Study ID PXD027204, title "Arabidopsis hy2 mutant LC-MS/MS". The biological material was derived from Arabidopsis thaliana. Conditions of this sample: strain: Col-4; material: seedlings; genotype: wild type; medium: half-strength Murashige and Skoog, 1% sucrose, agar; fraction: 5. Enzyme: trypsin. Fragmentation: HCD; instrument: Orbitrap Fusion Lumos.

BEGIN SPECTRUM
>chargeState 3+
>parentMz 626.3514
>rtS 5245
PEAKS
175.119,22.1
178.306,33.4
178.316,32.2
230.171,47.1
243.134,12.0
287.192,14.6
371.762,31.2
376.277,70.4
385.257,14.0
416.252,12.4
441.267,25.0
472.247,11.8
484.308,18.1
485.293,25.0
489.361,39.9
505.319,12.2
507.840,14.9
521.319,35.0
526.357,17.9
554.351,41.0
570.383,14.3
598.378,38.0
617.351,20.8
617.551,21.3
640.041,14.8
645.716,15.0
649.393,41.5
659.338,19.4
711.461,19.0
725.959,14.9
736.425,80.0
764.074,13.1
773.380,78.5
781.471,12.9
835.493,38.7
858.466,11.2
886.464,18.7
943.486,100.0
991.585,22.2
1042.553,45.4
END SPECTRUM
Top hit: (+229.16)-WENNIGVVSC(+57.02)LK(+229.16)
Conf.: 99%
Modifications: a TMT 6/10/11-plex tag on the N-terminus, carbamidomethylation on C10 and a TMT 6/10/11-plex tag on K12
Mass error: +2.2 ppm
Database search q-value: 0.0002
Observed mass: 1876.032 Da
Labelled peaks:
- y1, 376.277
- y2, 489.361
- y3, 649.393
- y4, 736.425
- y5, 835.493
- y7, 991.585
- b1, 416.252
- b3, 659.338
- b4, 773.380
- b5, 886.464
- b6, 943.486
- b7, 1042.553
- a5, 858.466
- whole tag, 230.171